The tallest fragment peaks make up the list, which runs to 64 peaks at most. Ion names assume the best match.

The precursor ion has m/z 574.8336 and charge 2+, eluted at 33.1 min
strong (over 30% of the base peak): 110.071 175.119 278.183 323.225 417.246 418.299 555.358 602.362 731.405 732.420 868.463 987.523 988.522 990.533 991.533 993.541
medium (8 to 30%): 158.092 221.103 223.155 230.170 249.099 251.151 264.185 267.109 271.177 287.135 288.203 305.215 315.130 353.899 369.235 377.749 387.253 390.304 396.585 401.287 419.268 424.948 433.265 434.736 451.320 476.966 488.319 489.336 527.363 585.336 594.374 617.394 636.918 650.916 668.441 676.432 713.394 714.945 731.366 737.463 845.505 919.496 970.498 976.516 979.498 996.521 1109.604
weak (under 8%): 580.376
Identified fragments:
| m/z | ion |
|---|---|
| 175.119 | y(1) +R |
| 417.246 | y(3) +IE |
| 731.366 | y(6) +AQD |
| 418.299 | b(1) +[+304.2071]-I |
| 489.336 | b(2) +A |
| 617.394 | b(3) +Q |
| 732.420 | b(4) +D |
| 845.505 | b(5) +I |
| 158.092 | y(1)-NH3 |
| 287.135 | y(2)-NH3 |
| 390.304 | a(1) |
| 315.130 | int AQD |
| 305.215 | intact tag |
First choice: [+304.2071]-IAQDIER (99%)
Chemical formula: C43[13C]7H86N12[15N]2O16; Precursor error: +0.4 ppm; Bonds covered: 6 of 6; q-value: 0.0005; Measured neutral mass: 1147.653 Da; Residues the ladder does not order: none

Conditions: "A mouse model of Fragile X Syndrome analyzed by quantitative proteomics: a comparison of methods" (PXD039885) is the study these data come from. Origin (species): Mus musculus. The sample: material: cerebellum; tmt mix: wild type and Fmr1 knockout. Cleaved with trypsin. The fragmentation method was HCD, and the measurements were made on Orbitrap Eclipse.